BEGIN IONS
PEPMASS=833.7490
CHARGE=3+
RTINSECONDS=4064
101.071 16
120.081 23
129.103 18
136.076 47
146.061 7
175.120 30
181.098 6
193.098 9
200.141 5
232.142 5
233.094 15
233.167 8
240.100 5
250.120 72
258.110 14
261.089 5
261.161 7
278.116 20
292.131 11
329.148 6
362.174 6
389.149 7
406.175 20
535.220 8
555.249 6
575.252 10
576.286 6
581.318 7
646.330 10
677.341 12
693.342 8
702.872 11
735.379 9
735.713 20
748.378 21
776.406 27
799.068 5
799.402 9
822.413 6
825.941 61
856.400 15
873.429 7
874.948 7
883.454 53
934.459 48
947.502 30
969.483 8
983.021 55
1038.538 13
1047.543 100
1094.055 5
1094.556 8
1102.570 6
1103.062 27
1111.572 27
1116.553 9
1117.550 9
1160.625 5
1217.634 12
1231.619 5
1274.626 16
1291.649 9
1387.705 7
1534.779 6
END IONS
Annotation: 101.071 -> imm Q, 120.081 -> imm F, 136.076 -> imm Y, 175.120 -> y_1+, 200.141 -> internal-AK, 233.167 -> internal-FL-CO, 240.100 -> internal-QE-H2O, 250.120 -> a_2+, 258.110 -> internal-QE, 261.089 -> b_2-NH3+, 261.161 -> internal-FL, 278.116 -> b_2+, 292.131 -> internal-YQ, 329.148 -> internal-QEA, 362.174 -> internal-DVF, 389.149 -> b_3-NH3+, 406.175 -> b_3+, 535.220 -> b_4+, 581.318 -> y_4+, 646.330 -> y_10++, 693.342 -> y_5-NH3+, 702.872 -> y_11++, 776.406 -> y_12++, 825.941 -> y_13++, 856.400 -> y_6-NH3+, 873.429 -> y_6+, 874.948 -> y_14-NH3++, 883.454 -> y_14++, 947.502 -> y_15++, 969.483 -> y_7-NH3+, 983.021 -> y_16++, 1038.538 -> y_17-H2O++, 1047.543 -> y_17++, 1102.570 -> y_18-H2O++, 1103.062 -> y_18-NH3++, 1111.572 -> y_18++, 1116.553 -> y_8-NH3+, 1117.550 -> y_8-NH3+ isotope, 1274.626 -> y_10-NH3+, 1291.649 -> y_10+, 1387.705 -> y_11-NH3+, 1534.779 -> y_12-NH3+
Likeliest peptide: NYQEAKDVFLGTFLYEYSRR [99%]
Elemental formula: C115H167N29O34
Calculated monoisotopic mass: 2498.2230 Da
Precursor error: +0.9 ppm
Bond coverage: 12 of 19
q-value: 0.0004
Protein: Albumin (ALB, A0A6J2DJK1)
Residues: 342-361
Taxon: Zalophus californianus
Observed mass: 2498.225 Da

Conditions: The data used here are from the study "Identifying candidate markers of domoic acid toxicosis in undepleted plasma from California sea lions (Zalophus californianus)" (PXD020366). The sample originates from Zalophus californianus. The sample: material: plasma, undepleted. Proteins were digested with trypsin. The mass spectrometer used for acquisition was Orbitrap Fusion Lumos.